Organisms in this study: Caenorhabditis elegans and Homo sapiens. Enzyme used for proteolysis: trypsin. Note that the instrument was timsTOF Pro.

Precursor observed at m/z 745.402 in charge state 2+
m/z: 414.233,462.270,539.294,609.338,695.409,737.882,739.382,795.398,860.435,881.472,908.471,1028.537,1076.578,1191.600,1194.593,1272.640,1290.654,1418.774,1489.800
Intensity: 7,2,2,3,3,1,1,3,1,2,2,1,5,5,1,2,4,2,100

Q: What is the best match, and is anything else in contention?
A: AKVDPALGEFPFAK (high, 99%)

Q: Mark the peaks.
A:
ion	m/z
b4	414.233
y4	462.270
y5	609.338
b7	695.409
y7	795.398
b9	881.472
y8	908.471
b10	1028.537
y10	1076.578
y11	1191.600
b12	1272.640
y12	1290.654
y13	1418.774
precursor	1489.800

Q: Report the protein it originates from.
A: Zinc finger CCHC domain-containing protein 9 (ZCCHC9, Q8N567, Homo sapiens), residues 172 to 185.

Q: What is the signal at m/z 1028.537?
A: Assignment for m/z 1028.537: b10, i.e. the first 10 residues (AKVDPALGEF), charge 1+.

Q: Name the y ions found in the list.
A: y4, y5, y7, y8, y10, y11, y12 and y13.